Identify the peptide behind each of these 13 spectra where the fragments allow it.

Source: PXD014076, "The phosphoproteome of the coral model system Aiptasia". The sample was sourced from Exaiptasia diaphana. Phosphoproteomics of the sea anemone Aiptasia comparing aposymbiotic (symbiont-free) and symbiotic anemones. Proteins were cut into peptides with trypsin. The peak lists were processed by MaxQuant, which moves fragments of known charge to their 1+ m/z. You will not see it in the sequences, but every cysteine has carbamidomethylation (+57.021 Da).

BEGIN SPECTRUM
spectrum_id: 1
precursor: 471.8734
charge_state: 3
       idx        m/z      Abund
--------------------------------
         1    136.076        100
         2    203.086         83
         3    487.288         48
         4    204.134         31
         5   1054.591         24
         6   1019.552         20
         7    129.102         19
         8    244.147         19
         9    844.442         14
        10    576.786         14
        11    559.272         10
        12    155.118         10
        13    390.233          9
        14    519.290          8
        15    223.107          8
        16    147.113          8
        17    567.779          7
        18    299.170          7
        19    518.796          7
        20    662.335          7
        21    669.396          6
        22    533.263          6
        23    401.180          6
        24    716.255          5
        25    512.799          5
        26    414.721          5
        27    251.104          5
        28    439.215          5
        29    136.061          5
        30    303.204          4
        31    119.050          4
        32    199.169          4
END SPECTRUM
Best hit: YSS[+79.9663]TKS[+79.9663]LPSVGK - 60%; alternatively YSST[+79.9663]KS[+79.9663]LPSVGK - 20%; alternatively YSS[+79.9663]T[+79.9663]KSLPSVGK - 15%
These differ only in where the modification sits.
Peak identities, assuming the first:
147.113: y1
204.134: y2
303.204: y3
390.233: y4
487.288: y5
244.147: y5²⁺
251.104: b2
129.102: y1-H2O
669.396: y7-H3PO4
576.786: y11-H3PO4²⁺
223.107: a2
439.215: prec-H3PO4³⁺
136.076: imm. Y

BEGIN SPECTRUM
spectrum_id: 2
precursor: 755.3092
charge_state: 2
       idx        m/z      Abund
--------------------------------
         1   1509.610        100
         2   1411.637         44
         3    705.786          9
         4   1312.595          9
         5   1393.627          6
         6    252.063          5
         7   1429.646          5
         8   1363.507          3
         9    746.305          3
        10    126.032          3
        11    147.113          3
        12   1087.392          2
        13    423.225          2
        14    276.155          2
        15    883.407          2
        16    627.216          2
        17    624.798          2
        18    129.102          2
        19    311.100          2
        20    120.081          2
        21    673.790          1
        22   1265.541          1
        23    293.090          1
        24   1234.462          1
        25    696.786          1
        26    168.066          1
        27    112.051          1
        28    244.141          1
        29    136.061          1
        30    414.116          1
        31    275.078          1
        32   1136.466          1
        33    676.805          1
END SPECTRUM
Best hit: SRS[+79.9663]TDETTEFEK - 65%; alternatively SRST[+79.9663]DETTEFEK - 20%; alternatively S[+79.9663]RSTDETTEFEK - 5%
These differ only in where the modification sits.
Peak identities, assuming the first:
147.113: y1
276.155: y2
423.225: y3
883.407: y7
244.141: b2
627.216: b5
1087.392: b9
1234.462: b10
1363.507: b11
129.102: y1-H2O
1265.541: b11-H3PO4
746.305: prec-H2O²⁺
1509.610: prec
120.081: imm. F

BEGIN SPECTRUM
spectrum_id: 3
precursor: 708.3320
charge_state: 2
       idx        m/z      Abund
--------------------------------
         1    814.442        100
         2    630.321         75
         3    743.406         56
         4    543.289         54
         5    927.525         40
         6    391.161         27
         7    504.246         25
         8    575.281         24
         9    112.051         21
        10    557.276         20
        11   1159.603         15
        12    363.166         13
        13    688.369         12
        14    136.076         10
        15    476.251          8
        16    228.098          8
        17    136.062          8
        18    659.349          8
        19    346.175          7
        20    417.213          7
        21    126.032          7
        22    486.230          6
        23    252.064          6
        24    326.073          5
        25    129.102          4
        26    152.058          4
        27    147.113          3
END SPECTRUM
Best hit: TGS[+79.9663]YLALSPGQGGK - 75%; alternatively T[+79.9663]GSYLALSPGQGGK - 20%
These differ only in where the modification sits.
Peak identities, assuming the first:
147.113: y1
543.289: y6
630.321: y7
743.406: y8
814.442: y9
927.525: y10
326.073: b3
129.102: y1-H2O
1159.603: y12-H3PO4
228.098: b3-H3PO4
391.161: b4-H3PO4
504.246: b5-H3PO4
575.281: b6-H3PO4
688.369: b7-H3PO4
659.349: prec-H3PO4²⁺
136.076: imm. Y

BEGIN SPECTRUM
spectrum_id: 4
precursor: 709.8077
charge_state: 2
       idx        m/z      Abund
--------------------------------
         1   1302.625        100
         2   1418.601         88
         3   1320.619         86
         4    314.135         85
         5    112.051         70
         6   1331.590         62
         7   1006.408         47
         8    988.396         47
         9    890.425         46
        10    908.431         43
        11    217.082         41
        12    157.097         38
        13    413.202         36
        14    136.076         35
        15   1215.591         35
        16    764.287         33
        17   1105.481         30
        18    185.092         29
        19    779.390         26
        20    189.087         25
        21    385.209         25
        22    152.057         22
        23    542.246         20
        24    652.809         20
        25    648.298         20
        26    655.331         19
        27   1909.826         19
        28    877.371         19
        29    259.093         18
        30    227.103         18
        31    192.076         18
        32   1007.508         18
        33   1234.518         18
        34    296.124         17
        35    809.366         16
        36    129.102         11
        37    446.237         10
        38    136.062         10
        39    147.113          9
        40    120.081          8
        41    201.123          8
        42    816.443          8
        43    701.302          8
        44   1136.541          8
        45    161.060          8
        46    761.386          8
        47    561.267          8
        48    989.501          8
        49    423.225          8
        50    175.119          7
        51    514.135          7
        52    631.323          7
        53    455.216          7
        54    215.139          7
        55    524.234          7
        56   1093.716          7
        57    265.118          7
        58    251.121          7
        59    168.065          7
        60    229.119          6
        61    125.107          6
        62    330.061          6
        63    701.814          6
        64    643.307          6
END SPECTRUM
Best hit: SPEVELSS[+79.9663]SFEK - 40%; alternatively SPEVELSSS[+79.9663]FEK - 35%; alternatively SPEVELS[+79.9663]SSFEK - 25%
These differ only in where the modification sits.
Peak identities, assuming the first:
147.113: y1
423.225: y3
764.287: y6
877.371: y7
1006.408: y8
1105.481: y9
1234.518: y10
185.092: b2
314.135: b3
413.202: b4
542.246: b5
655.331: b6
129.102: y1-H2O
779.390: y7-H3PO4
908.431: y8-H3PO4
988.396: y8-H2O
1007.508: y9-H3PO4
1136.541: y10-H3PO4
296.124: b3-H2O
524.234: b5-H2O
157.097: a2
385.209: a4
701.302: prec-NH3²⁺
1418.601: prec
201.123: internal LS
227.103: internal PE
229.119: internal EV
455.216: internal PEVE
120.081: imm. F

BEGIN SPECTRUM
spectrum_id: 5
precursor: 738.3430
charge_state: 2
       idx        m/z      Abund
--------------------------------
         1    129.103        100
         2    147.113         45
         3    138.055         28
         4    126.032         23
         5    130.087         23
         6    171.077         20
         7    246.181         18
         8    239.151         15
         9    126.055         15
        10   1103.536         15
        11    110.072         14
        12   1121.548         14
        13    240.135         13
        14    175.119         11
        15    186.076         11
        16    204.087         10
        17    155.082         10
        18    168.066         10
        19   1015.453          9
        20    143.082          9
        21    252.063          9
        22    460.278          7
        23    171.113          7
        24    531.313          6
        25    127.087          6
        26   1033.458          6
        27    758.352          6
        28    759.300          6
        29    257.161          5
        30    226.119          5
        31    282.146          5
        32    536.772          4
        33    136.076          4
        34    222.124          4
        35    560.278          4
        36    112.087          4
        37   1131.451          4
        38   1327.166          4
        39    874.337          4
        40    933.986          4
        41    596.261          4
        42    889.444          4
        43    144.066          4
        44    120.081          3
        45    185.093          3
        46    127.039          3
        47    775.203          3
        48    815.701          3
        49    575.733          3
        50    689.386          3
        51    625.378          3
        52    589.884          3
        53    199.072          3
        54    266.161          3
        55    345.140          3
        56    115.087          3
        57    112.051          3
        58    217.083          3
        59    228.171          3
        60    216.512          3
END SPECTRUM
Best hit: KQSS[+79.9663]FESAADVVK - 55%; alternatively KQS[+79.9663]SFESAADVVK - 40%
These differ only in where the modification sits.
Peak identities, assuming the first:
147.113: y1
246.181: y2
460.278: y4
531.313: y5
689.386: y7
257.161: b2
874.337: b7
129.103: y1-H2O
130.087: y1-NH3
228.171: y2-H2O
1121.548: y11-H3PO4
239.151: b2-H2O
240.135: b2-NH3
560.278: b5-H3PO4
1033.458: b10-H3PO4
345.140: internal SAAD
120.081: imm. F

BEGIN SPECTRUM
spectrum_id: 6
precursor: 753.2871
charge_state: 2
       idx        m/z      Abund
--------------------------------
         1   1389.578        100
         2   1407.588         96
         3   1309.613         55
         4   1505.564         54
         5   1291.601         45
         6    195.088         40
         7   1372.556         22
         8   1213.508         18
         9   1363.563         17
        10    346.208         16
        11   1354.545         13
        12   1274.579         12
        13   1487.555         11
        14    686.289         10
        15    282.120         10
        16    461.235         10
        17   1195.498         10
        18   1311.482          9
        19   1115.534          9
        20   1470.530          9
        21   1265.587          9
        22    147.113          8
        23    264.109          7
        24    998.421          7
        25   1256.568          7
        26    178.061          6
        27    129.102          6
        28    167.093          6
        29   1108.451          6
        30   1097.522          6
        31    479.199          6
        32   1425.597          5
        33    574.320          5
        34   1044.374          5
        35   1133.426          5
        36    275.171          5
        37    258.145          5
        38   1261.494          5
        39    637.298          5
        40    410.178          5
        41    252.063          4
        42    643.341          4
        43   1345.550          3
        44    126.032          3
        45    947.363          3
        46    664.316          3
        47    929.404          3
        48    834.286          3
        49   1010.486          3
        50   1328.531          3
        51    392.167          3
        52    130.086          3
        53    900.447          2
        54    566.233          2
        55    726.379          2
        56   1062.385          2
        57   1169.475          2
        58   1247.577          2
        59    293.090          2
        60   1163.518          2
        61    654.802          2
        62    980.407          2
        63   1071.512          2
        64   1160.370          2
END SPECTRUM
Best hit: GHSQS[+79.9663]STS[+79.9663]LDAQK - 75%; alternatively GHSQS[+79.9663]ST[+79.9663]SLDAQK - 15%; alternatively GHSQSS[+79.9663]TS[+79.9663]LDAQK - 5%
These differ only in where the modification sits.
Peak identities, assuming the first:
147.113: y1
275.171: y2
346.208: y3
461.235: y4
574.320: y5
929.404: y8
1311.482: y11
195.088: b2
282.120: b3
410.178: b4
1160.370: b10
129.102: y1-H2O
130.086: y1-NH3
258.145: y2-NH3
643.341: y6-H3PO4
998.421: y9-H3PO4
1213.508: y11-H3PO4
264.109: b3-H2O
392.167: b4-H2O
479.199: b5-H3PO4
566.233: b6-H3PO4
947.363: b9-H3PO4
1062.385: b10-H3PO4
1133.426: b11-H3PO4
1261.494: b12-H3PO4
167.093: a2
1505.564: prec

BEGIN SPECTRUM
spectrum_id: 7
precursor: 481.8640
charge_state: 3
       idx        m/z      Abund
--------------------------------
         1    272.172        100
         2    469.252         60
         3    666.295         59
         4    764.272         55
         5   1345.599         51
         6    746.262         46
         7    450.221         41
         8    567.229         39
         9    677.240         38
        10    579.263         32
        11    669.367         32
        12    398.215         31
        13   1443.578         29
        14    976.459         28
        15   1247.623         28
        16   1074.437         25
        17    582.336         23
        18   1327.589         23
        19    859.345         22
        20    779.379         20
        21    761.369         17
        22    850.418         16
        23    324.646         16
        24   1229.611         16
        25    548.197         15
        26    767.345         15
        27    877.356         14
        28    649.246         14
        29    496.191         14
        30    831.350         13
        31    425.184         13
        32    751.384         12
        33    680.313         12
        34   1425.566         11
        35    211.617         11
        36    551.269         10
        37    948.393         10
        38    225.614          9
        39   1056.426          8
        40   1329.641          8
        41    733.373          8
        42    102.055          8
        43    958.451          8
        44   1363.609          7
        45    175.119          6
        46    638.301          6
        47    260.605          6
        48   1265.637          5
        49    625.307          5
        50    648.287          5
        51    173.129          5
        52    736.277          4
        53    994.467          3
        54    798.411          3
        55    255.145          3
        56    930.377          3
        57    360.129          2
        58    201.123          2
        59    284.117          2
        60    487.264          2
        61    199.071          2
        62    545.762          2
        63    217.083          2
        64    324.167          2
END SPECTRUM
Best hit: SRS[+79.9663]HESLAGS[+79.9663]PR - 90%; alternatively S[+79.9663]RSHESLAGS[+79.9663]PR - 5%
These differ only in where the modification sits.
Peak identities, assuming the first:
175.119: y1
272.172: y2
496.191: y4
567.229: y5
284.117: y5²⁺
680.313: y6
767.345: y7
548.197: b4
677.240: b5
764.272: b6
877.356: b7
948.393: b8
255.145: y2-NH3
398.215: y4-H3PO4
469.252: y5-H3PO4
582.336: y6-H3PO4
669.367: y7-H3PO4
798.411: y8-H3PO4
450.221: b4-H3PO4
225.614: b4-H3PO4²⁺
579.263: b5-H3PO4
666.295: b6-H3PO4
746.262: b6-H2O
779.379: b7-H3PO4
859.345: b7-H2O
850.418: b8-H3PO4
930.377: b8-H2O
1074.437: b10-H3PO4
649.246: a5
736.277: a6
1443.578: prec
173.129: internal SL-CO
199.071: internal ES-H2O
201.123: internal SL
217.083: internal ES
102.055: imm. E

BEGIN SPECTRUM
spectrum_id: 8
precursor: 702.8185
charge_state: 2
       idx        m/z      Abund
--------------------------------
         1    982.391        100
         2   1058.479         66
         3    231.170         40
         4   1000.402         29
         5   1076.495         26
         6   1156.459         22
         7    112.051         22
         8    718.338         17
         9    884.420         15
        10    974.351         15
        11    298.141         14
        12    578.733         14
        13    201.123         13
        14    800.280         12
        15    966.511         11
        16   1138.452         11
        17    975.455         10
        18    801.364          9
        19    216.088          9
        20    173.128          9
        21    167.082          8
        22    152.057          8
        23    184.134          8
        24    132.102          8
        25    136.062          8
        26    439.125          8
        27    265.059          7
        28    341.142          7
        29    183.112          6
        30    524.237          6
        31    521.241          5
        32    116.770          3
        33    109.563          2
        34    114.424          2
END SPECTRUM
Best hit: SS[+79.9663]PSPPPEDVTVI - 40%; alternatively SSPS[+79.9663]PPPEDVTVI - 35%; alternatively S[+79.9663]SPSPPPEDVTVI - 10%
These differ only in where the modification sits.
Peak identities, assuming the first:
132.102: y1
231.170: y2
966.511: y9
439.125: b4
974.351: b9
341.142: b4-H3PO4
1076.495: b11-H3PO4
1156.459: b11-H2O

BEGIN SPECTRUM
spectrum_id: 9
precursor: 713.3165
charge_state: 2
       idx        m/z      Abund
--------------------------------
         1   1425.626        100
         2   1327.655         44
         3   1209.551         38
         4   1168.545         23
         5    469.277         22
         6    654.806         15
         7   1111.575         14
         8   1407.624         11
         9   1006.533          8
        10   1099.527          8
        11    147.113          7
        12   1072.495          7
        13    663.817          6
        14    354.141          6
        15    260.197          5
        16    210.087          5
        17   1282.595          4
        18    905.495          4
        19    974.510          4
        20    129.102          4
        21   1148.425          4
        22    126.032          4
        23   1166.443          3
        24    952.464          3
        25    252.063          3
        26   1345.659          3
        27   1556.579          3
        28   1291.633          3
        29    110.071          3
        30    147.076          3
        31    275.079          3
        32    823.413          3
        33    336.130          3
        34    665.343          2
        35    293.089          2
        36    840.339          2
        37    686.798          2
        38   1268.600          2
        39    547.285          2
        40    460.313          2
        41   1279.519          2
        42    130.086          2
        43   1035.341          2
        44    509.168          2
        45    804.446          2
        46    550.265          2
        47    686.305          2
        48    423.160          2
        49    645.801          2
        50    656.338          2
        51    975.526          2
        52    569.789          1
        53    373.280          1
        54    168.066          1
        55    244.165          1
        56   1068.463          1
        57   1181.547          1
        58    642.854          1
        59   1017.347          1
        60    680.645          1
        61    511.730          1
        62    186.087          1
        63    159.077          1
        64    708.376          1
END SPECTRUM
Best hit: SEHS[+79.9663]TENTSLIK - 99%
Peak identities:
147.113: y1
260.197: y2
373.280: y3
460.313: y4
804.446: y7
905.495: y8
1072.495: y9
1209.551: y10
354.141: b3
1166.443: b10
1279.519: b11
129.102: y1-H2O
130.086: y1-NH3
974.510: y9-H3PO4
1111.575: y10-H3PO4
336.130: b3-H2O
423.160: b4-H3PO4
1035.341: b9-H2O
1068.463: b10-H3PO4
1148.425: b10-H2O
1181.547: b11-H3PO4
1425.626: prec
110.071: imm. H

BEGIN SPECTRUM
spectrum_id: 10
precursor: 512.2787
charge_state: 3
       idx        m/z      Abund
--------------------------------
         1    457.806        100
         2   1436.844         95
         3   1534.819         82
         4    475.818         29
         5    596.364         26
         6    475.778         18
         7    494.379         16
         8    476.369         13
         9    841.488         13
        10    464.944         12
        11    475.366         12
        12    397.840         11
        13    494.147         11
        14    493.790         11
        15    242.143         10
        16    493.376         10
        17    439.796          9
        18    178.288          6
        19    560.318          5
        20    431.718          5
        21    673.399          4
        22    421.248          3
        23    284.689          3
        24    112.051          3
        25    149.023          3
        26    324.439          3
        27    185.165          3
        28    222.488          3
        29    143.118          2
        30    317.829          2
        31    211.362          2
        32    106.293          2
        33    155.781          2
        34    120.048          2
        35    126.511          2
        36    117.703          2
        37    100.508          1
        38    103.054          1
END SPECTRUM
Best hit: RRTS[+79.9663]LPALGIQSR - 70%; alternatively RRT[+79.9663]SLPALGIQSR - 20%
These differ only in where the modification sits.
Peak identities, assuming the first:
560.318: y5
673.399: y6
841.488: y8
421.248: y8²⁺
431.718: b7²⁺
242.143: b4-H3PO4²⁺
596.364: b5-H3PO4
1534.819: prec

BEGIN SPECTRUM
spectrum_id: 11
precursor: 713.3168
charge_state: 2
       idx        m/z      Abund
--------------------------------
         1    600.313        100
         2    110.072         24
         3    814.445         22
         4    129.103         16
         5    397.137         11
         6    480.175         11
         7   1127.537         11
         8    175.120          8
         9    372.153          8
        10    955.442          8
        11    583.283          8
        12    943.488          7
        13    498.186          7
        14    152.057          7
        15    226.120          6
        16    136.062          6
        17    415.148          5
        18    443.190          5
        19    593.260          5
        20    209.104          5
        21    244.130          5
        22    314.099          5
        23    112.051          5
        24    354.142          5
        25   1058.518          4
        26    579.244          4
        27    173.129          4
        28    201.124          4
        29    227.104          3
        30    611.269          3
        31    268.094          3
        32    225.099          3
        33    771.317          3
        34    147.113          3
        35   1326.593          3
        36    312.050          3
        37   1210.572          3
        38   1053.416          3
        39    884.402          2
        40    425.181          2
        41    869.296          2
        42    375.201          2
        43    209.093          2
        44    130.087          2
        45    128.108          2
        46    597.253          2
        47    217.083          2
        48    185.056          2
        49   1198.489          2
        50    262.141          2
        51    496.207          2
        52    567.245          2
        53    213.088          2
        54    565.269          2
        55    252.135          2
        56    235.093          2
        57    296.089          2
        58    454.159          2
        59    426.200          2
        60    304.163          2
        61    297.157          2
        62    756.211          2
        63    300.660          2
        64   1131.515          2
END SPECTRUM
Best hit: VTS[+79.9663]DETIPQAER - 98%
Peak identities:
175.120: y1
304.163: y2
375.201: y3
600.313: y5
814.445: y7
943.488: y8
1058.518: y9
201.124: b2
583.283: y5-NH3
1127.537: y10-H3PO4
173.129: a2
226.120: internal PQ
297.157: internal PQA
426.200: internal PQAE

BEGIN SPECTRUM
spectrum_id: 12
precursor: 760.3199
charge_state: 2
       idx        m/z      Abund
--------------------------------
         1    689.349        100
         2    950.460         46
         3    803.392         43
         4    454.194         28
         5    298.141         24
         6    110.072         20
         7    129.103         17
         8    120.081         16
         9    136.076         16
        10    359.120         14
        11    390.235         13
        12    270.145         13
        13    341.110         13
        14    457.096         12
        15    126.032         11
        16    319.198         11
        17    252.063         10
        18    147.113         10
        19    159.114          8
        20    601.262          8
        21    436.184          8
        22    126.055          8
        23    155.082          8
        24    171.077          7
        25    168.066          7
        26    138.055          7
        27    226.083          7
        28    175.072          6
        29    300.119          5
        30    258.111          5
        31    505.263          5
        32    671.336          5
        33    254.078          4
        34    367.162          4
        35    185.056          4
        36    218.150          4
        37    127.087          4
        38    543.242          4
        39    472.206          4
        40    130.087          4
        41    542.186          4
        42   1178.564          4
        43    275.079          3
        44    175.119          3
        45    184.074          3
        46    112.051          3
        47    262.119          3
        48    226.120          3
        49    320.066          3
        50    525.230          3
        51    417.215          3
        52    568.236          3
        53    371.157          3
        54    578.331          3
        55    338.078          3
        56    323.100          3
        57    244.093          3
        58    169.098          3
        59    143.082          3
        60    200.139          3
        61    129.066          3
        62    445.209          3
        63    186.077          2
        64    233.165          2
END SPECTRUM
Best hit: SSS[+79.9663]DLFNPSDATAK - 90%
Peak identities:
147.113: y1
218.150: y2
319.198: y3
390.235: y4
505.263: y5
689.349: y7
803.392: y8
950.460: y9
1178.564: y11
175.072: b2
457.096: b4
129.103: y1-H2O
130.087: y1-NH3
200.139: y2-H2O
671.336: y7-H2O
244.093: b3-H3PO4
359.120: b4-H3PO4
472.206: b5-H3PO4
262.119: internal FN
300.119: internal PSD
371.157: internal PSDA
543.242: internal PSDATA
120.081: imm. F

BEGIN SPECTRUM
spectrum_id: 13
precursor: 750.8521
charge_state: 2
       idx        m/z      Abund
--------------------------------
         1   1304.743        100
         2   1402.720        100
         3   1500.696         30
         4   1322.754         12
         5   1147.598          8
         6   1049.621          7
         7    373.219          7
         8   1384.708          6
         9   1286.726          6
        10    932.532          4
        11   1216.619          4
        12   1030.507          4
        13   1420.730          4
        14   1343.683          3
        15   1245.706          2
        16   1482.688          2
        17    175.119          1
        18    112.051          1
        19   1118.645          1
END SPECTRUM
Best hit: SVS[+79.9663]PIRQLS[+79.9663]PTR - 70%; alternatively S[+79.9663]VSPIRQLS[+79.9663]PTR - 20%
These differ only in where the modification sits.
Peak identities, assuming the first:
175.119: y1
373.219: y3
1147.598: y9
1049.621: y9-H3PO4
1216.619: y10-H3PO4
1030.507: b9-H3PO4
1500.696: prec